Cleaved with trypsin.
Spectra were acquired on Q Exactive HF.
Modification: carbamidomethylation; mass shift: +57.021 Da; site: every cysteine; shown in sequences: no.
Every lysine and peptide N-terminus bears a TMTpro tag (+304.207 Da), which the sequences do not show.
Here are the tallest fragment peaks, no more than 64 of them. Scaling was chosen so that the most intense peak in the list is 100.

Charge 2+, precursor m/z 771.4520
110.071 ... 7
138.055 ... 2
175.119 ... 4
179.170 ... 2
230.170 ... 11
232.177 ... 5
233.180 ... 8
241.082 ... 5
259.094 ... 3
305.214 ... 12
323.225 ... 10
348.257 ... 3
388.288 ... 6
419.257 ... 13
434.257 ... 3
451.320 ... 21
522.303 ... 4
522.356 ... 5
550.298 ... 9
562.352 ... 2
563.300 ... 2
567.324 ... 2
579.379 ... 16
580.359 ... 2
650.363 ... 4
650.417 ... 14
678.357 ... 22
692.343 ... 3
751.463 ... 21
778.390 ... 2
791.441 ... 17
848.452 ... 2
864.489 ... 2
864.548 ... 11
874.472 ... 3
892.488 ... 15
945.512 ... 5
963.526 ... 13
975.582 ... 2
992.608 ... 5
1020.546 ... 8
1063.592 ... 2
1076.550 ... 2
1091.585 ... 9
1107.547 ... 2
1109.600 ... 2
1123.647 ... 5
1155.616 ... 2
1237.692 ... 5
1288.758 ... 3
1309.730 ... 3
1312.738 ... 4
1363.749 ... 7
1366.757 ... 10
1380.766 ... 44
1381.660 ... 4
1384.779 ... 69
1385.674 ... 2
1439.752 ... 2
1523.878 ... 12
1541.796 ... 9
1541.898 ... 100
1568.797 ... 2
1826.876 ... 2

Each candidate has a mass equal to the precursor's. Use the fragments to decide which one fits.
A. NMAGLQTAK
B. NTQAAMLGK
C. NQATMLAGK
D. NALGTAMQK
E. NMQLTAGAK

Answer: E

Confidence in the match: almost certain
Assigned peaks: y_1 451.320, y_2 522.356, y_3 579.379, y_4 650.417, y_5 751.463, y_6 864.548, y_7 992.608, y_8 1123.647, b_1 419.257, b_2 550.298, b_3 678.357, b_4 791.441, b_5 892.488, b_6 963.526, b_7 1020.546, b_8 1091.585, y_3-NH3 562.352, y_7-NH3 975.582, b_5-H2O 874.472, b_6-H2O 945.512, a_2 522.303, a_3 650.363, a_5 864.489, a_8 1063.592, parent 1541.898, intact tag 305.214